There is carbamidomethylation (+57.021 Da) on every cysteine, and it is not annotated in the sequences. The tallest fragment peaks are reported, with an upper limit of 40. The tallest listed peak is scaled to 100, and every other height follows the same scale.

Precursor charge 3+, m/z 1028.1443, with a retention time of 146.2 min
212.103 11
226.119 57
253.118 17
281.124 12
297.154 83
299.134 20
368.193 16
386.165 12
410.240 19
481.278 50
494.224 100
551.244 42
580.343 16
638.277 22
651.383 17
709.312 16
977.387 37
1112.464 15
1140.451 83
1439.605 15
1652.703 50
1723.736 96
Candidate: FCQEFQHYPAMGGVAPQALAVAASGPGSSF [very likely, 90%]
PTMs: only the fixed ones | Elemental formula: C138H200N36O41S2 | Theoretical neutral mass: 3081.4113 Da | Precursor error: -0.1 ppm | Explained intensity: 95% | Cleavages seen: 10 of 29 | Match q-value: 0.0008 | Peptide ends: one end was not made by the enzyme
Labelled peaks: 212.103 -> int(GPG), 226.119 -> int(PQ), 253.118 -> y2, 297.154 -> int(APQ), 299.134 -> int(SGPG), 368.193 -> int(APQA), 410.240 -> int(PQAL), 481.278 -> int(PQALA), 494.224 -> y5, 551.244 -> y6, 580.343 -> int(PQALAV), 638.277 -> y7, 709.312 -> y8, 977.387 -> b7, 1112.464 -> a8, 1140.451 -> b8, 1439.605 -> b11, 1652.703 -> b14, 1723.736 -> b15

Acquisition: The sample was digested using trypsin. Instrument | Q Exactive Plus.